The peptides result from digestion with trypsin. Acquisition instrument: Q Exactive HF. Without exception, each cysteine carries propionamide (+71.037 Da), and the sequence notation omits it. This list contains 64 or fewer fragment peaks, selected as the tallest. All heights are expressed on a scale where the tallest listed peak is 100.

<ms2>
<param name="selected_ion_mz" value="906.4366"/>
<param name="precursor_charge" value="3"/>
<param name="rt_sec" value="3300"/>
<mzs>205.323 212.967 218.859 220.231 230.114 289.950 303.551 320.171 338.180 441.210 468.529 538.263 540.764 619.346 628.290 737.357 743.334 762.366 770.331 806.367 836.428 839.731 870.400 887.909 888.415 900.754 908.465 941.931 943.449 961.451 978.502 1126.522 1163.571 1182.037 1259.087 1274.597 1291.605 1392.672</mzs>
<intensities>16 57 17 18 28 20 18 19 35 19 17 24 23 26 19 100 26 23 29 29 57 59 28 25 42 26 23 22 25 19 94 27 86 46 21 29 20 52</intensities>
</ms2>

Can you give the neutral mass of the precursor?
Taking the proton mass 1.00728 off the m/z and then multiplying by 3 gives 2716.288 Da.

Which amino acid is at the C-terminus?
Arginine, i.e. R.

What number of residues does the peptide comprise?
Residue count: 24.

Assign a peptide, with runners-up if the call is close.
TVHQNSIYHCATQGQAAVAQSFER
Est. probability: 0.99

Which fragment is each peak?
y4	538.26
y6	737.36
y7	836.43
y9	978.50
y11	1163.57
y13	1392.67
y16^2+	887.91
y20^2+	1126.52
y22^2+	1259.09
b3	338.18
b8	943.45
b9^2+	540.76
b14^2+	806.37
b15^2+	870.40
y12-NH3	1274.60
y21-NH3^2+	1182.04
b3-H2O	320.17
p-NH3^3+	900.75
internal-TQ	230.11
y16^2+ M+1	888.42

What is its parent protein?
Kynurenine aminotransferase 1 (KYAT1, A0AAA9TKC4), residues 286 to 309 (not unique: other genes encoding it, 1).

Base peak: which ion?
The identity of the m/z 737.357 peak is y6: the last 6 residues (AQSFER), charge 1+.

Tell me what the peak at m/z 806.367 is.
The signal at m/z 806.367 is annotated b14^2+: the first 14 residues (TVHQNSIYHCATQG), charge 2+.

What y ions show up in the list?
y4, y6, y7, y9, y11, y13, y16, y20 and y22.